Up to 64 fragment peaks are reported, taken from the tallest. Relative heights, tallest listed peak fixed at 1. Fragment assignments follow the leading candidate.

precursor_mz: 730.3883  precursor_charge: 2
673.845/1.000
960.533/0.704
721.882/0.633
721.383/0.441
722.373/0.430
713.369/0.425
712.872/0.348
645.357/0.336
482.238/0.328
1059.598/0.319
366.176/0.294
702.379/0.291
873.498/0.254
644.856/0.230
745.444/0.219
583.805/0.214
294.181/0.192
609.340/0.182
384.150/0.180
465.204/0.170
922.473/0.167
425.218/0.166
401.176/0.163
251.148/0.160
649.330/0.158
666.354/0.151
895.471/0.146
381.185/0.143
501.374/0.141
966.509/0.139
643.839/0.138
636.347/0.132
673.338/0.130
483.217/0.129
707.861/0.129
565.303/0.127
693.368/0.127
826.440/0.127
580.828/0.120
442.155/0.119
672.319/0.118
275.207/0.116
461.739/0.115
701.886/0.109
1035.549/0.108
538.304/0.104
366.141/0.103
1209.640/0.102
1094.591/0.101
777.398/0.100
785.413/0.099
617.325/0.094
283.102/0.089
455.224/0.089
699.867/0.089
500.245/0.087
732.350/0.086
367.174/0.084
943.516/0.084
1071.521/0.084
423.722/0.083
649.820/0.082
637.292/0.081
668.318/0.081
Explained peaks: 294.181 (y2 +FK); 425.218 (y3 +M); 538.304 (y4 +L); 895.471 (y7 +TQQ); 966.509 (y8 +A); 1094.591 (y9 +K); 1209.640 (y10 +D); 673.845 (y11(2+) +H); 251.148 (b2 +IH); 366.176 (b3 +D); 565.303 (b5 +KA); 666.354 (b6 +T); 922.473 (b8 +QQ); 461.739 (b8(2+)); 1035.549 (b9 +L); 583.805 (b10(2+) +M); 649.330 (b6-NH3); 777.398 (b7-NH3); 721.383 (precursor-H2O(2+)); 721.882 (precursor-NH3(2+)); 381.185 (HDK internal)
Plausible peptides:
  IHDKATQQLMFK - 0.99
Monoisotopic mass: 1458.7653 Da
Precursor mass error: -2.2 ppm
Share of listed intensity explained: 39%
Cleavages seen: 9 of 11
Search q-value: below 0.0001
Measured neutral mass: 1458.762 Da
Order not fixed by the main ion series: F11-K12

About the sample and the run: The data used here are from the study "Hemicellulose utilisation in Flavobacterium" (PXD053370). The sample is from Flavobacterium sp. F52. Conditions of this sample: strain: DSM2064 (UW101); material: whole cells; medium: minimal A medium with glucose. Digestion protease: trypsin. Acquisition instrument: Orbitrap Fusion.